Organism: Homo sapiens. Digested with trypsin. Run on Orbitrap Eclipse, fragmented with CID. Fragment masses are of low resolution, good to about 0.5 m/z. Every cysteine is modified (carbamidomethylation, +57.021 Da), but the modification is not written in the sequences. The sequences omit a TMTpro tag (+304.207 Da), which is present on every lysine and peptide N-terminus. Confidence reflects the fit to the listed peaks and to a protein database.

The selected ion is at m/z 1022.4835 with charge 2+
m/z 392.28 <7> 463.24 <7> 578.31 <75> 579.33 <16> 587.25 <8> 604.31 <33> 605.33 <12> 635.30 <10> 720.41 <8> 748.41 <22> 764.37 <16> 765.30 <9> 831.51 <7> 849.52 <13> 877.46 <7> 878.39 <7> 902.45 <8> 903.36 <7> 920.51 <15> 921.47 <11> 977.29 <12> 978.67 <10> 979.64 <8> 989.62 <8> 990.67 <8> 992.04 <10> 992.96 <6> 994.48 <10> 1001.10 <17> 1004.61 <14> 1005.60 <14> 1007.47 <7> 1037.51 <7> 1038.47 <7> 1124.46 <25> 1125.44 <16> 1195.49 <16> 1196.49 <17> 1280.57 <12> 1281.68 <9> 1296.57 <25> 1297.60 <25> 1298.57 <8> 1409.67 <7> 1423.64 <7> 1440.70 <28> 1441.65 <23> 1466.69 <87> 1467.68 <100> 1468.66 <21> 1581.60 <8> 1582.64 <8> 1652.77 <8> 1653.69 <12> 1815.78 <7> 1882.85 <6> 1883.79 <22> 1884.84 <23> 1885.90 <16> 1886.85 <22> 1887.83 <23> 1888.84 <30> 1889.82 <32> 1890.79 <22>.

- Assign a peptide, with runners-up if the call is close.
  SADGLTASCLCPATCR (0.99)

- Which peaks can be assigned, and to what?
  1466.69 -> y13, 578.31 -> b3, 604.31 -> y5, 1440.70 -> b11, 1124.46 -> y9, 1297.60 -> y11 iso1, 1296.57 -> y11, 1441.65 -> b11 iso1, 748.41 -> b5, 764.37 -> y6, 1125.44 -> y9 iso1, 579.33 -> b3 iso1, 1195.49 -> y10, 920.51 -> b7, 849.52 -> b6, 605.33 -> y5 iso1, 1280.57 -> b10, 921.47 -> b7 iso1, 635.30 -> b4, 765.30 -> y6 iso1, 1281.68 -> b10 iso1, 902.45 -> b7-H2O, 587.25 -> y5-NH3, 1652.77 -> y15, 1582.64 -> y14 iso1, 1581.60 -> y14, 989.62 -> b8-H2O, 720.41 -> a5, 1007.47 -> b8, 392.28 -> b1, 1409.67 -> y12, 877.46 -> y7, 1037.51 -> y8, 1423.64 -> b11-NH3, 463.24 -> b2, 831.51 -> b6-H2O